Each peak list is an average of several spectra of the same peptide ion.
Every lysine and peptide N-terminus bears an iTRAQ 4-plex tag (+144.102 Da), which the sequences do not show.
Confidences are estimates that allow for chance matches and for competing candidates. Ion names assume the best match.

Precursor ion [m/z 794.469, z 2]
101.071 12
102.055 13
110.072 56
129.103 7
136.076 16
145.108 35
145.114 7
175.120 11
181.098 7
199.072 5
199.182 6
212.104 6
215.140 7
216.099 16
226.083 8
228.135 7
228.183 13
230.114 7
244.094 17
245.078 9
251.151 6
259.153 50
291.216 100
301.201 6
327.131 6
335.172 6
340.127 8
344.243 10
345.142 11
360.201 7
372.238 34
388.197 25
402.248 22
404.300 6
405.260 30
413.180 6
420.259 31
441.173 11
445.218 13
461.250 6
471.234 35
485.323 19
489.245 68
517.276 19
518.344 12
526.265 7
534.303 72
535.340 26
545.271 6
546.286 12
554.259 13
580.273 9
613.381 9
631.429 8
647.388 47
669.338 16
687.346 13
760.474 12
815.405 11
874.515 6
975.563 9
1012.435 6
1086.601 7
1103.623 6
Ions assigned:
| m/z | ion |
|---|---|
| 291.216 | y1 +K |
| 405.260 | y2 +N |
| 518.344 | y3 +I |
| 631.429 | y4 +L |
| 760.474 | y5 +E |
| 874.515 | y6 +N |
| 975.563 | y7 +T |
| 1103.623 | y8 +Q |
| 259.153 | b1 +N |
| 372.238 | b2 +I |
| 485.323 | b3 +I |
| 613.381 | b4 +Q |
| 1086.601 | y8-NH3 |
| 344.243 | a2 |
| 327.131 | TNE-H2O internal |
| 345.142 | TNE internal |
| 101.071 | Q immonium |
| 102.055 | E immonium |
| 145.108 | cleaved tag |
Top hit: NIIQTNELINK [99%]
Modifications: only the fixed ones
Chemical formula: C64[13C]6H122N18[15N]2O21
Share of listed intensity explained: 35%
Backbone bonds with an ion: 10 of 10

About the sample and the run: The sample is from Plasmodium falciparum. The experiment used HCD for fragmentation.